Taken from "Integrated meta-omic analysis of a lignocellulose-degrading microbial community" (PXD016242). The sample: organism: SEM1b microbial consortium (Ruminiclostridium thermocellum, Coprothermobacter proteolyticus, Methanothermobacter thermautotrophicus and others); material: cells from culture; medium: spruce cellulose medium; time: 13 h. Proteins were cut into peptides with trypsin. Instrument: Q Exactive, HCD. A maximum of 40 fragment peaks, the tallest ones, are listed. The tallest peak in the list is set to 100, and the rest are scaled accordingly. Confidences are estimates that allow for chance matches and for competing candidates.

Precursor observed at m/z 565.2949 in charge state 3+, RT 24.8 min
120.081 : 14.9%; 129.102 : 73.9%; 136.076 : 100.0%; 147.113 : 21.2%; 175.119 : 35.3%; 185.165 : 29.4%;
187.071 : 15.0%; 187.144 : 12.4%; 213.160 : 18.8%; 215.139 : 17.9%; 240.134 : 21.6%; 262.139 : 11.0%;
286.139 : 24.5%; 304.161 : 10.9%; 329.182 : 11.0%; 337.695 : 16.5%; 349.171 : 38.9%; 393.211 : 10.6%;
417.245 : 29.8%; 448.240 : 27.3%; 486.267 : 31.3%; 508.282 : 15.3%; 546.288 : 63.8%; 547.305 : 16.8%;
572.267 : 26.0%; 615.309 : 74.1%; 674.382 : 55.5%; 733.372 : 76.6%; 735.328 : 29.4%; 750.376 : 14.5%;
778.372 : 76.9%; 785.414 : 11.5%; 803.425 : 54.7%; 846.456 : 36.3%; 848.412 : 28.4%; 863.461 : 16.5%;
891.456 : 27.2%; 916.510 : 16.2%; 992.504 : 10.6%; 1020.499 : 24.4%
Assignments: y1 = 175.12, y2 = 304.16, y3 = 417.25, y4 = 546.29, y5 = 674.38, y5^2 = 337.70, y6 = 803.43, y7 = 916.51, b4 = 486.27, b5 = 615.31, b6 = 778.37, b7 = 891.46, b8 = 1020.50, y5-17^2 = 329.18, y6-18 = 785.41, y6-18^2 = 393.21, a6 = 750.38, a7 = 863.46, a8 = 992.50, Y immonium = 136.08
Peptide candidates:
1. TRIDEYLEKELER 99%
PTMs: none | Elemental formula: C73H120N20O26 | Backbone bonds with an ion: 9 of 12 | From protein: Small ribosomal subunit protein uS3 (rps3, O26116) | Protein positions: 14-26 | Residues whose order the peaks leave open: T1-D4